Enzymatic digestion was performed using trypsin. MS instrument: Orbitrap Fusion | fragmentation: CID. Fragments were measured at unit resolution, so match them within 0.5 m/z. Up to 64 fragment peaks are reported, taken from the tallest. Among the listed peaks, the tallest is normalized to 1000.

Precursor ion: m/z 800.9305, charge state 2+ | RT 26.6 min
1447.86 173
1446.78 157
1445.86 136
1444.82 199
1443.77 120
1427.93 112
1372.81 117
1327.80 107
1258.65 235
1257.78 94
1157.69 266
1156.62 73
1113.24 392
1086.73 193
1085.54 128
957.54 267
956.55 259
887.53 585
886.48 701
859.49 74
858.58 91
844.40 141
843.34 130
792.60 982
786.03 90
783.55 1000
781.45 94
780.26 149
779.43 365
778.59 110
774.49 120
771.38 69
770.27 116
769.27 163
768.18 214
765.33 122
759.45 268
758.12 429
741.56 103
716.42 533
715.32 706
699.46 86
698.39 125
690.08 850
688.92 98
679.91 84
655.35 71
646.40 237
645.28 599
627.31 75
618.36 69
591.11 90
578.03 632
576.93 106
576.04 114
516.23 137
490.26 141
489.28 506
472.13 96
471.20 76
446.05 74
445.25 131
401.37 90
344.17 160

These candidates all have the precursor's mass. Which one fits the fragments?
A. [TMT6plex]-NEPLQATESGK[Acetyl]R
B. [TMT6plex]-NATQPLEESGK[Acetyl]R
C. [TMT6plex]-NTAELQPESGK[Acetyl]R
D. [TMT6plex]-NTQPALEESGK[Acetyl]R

C fits best.

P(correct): 0.99
Matched peaks: 715.32 [y6]; 886.48 [b6]; 645.28 [b4]; 489.28 [y4]; 956.55 [y8]; 646.40 [b4 13C]; 344.17 [b1]; 490.26 [y4 13C]; 516.23 [b3]; 445.25 [b2]; 843.34 [y7]; 1085.54 [y9]; 472.13 [y4-17]; 471.20 [y4-18]; 627.31 [b4-18]; 1156.62 [y10]; 618.36 [y5]